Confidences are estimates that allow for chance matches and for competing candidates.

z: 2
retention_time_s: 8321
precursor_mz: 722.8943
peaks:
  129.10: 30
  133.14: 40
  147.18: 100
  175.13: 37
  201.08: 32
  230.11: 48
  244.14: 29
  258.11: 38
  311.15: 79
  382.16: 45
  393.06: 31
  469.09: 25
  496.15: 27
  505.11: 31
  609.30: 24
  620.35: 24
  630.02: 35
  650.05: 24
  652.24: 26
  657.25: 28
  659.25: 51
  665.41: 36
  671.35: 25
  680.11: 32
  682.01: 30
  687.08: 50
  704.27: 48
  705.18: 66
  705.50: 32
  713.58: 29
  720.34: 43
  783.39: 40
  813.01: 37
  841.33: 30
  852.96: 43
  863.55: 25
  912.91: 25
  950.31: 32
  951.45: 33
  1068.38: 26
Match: [Gln->pyro-Glu]-QQAALSALQYIQK [0.90]
Calculated mass: 1443.7722 Da
Error: +1.3 ppm
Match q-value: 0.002
Stretches of unproven order: Q1-A3, A7-Q12
What each peak is: 129.10 = y1-H2O, 147.18 = y1, 311.15 = b3, 382.16 = b4, 863.55 = y7, 950.31 = y8

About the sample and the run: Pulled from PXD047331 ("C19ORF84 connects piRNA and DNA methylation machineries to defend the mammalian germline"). The biological source of the sample is Mus musculus. Cleavage enzyme: trypsin. Acquisition details: instrument Orbitrap Fusion Lumos, fragmentation HCD. Fragment masses are of low resolution, good to about 0.5 m/z.